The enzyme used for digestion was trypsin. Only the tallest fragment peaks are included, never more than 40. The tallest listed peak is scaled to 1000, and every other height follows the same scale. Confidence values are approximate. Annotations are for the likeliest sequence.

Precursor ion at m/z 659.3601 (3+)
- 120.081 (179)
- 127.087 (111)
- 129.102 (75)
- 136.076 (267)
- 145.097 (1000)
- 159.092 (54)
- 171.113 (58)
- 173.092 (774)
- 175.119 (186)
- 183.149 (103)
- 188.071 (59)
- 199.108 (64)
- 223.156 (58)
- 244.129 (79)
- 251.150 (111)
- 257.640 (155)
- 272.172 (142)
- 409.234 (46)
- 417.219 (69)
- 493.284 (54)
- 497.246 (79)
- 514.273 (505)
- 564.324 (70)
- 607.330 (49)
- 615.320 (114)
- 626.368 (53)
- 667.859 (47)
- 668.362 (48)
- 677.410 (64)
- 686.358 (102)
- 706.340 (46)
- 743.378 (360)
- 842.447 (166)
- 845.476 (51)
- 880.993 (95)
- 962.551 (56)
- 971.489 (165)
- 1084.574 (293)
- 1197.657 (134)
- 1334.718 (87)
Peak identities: y1 +R 175.119, y4 +AGN 417.219, y5 +P 514.273, y5²⁺ 257.640, y6 +T 615.320, y7 +A 686.358, y8 +G 743.378, y9 +V 842.447, y10 +E 971.489, y11 +L 1084.574, y12 +I 1197.657, y13 +H 1334.718, y13²⁺ 667.859, b2 +TA 173.092, b3 +A 244.129, y5-NH3 497.246, a2 145.097, internal TP-CO 171.113, internal TP 199.108, internal LH-CO 223.156, internal LH 251.150, y13²⁺ 13C 668.362
ID: TAAGGK(+43.01)LHILEVGATPAGNR
Certainty: 90%
Mass error: -0.7 ppm; Intensity explained: 75%; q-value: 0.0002; Protein match: Clathrin heavy chain (PTSG_02909, F2U3P4); Species: Salpingoeca rosetta; Neutral mass: 1975.058 Da; Residues whose order the peaks leave open: T1-A2, G4-L7, A17-N19